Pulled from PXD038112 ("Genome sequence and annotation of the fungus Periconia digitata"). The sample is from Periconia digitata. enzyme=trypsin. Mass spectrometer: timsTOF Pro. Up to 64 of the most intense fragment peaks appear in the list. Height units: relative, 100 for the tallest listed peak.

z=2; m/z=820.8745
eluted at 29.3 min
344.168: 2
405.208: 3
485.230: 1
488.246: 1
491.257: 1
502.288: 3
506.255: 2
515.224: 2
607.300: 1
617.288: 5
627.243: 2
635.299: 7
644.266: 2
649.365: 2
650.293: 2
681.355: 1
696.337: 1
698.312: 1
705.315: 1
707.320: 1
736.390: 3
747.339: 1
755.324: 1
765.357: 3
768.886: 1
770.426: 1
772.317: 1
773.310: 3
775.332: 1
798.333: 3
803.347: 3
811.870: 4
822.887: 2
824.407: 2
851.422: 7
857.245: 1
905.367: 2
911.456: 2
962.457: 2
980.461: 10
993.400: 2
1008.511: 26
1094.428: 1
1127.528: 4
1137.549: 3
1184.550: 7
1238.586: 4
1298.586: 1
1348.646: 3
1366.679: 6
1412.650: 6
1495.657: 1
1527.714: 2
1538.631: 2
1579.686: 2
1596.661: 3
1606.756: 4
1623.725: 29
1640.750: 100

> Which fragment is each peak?
y4 502.288
b6-NH3 644.266
y5 649.365
y12-NH3++ 698.312
y6 736.390
y13-H2O++ 755.324
b7-H2O 772.317
b7-NH3 773.310
precursor-H2O++ 811.870
y7 851.422
b8 905.367
y8-H2O 962.457
y8 980.461
y9 1127.528
y10 1184.550
y11 1298.586
y12 1412.650
precursor 1640.750

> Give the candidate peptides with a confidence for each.
IDNNGFEDSFNLQK (prob. 99%)

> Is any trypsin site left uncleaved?
No, none.

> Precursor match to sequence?
Calc. m/z 820.8812, error -8.1 ppm.

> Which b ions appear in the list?
b8.